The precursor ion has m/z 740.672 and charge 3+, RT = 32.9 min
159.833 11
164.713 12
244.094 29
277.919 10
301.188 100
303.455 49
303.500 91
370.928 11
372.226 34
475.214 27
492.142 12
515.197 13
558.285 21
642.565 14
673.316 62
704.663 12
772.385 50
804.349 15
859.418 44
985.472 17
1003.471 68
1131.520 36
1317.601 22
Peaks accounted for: 301.188 = y3, 1003.471 = y11, 673.316 = y7, 772.385 = y8, 859.418 = y9, 1131.520 = y13, 372.226 = y4, 244.094 = b3-H2O, 475.214 = b5, 1317.601 = y15, 558.285 = y6, 804.349 = b8
Suggested sequence: SSSNVNSQVGEGAGSSVDADAPGK [90%]
Formula: C87H142N28O40
Share of listed intensity explained: 67%
Bond coverage: 11 of 23
From protein: Isoform 2 of Proteasomal ubiquitin receptor ADRM1 homolog (Rpn13, Q7K2G1-2)
Location: 217-240
Organism: Drosophila melanogaster
Residues whose order the peaks leave open: S1-V5, N6-Q8, G10-E11, G12-A13, G14-S15, A19-D20, P22-K24

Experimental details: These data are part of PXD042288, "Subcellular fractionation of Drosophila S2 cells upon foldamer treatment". The material is from Drosophila melanogaster. Proteins were cut into peptides with trypsin. Fragmentation was carried out by HCD, with Q Exactive HF as the instrument.